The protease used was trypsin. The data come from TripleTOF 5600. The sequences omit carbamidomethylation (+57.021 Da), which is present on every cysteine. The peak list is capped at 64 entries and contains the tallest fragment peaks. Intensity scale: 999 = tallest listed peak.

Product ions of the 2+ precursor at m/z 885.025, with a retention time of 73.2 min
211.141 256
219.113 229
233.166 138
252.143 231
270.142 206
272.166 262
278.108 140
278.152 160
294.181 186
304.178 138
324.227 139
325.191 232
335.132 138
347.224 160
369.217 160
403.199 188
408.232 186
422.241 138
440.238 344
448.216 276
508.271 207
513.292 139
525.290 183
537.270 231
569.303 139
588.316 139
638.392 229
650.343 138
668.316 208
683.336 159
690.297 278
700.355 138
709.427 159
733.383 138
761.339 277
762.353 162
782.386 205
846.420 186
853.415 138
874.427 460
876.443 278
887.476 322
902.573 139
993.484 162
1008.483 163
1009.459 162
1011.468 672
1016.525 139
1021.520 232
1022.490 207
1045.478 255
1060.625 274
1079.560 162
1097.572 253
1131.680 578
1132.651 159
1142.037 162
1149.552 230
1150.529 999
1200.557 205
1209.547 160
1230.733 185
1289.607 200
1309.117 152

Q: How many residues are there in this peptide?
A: 17 amino acid residues.

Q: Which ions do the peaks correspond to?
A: 347.224 (y3 +TVK), 902.573 (y8), 1060.625 (y10 +SA), 1131.680 (y11 +A), 1230.733 (y12 +V), 211.141 (b2 +IP), 324.227 (b3 +L), 638.392 (b6 +NTV), 709.427 (b7 +A), 1097.572 (b11), 1079.560 (b11-18)

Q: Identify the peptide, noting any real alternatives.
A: IPLNTVASATELVITVK
Posterior probability: 99%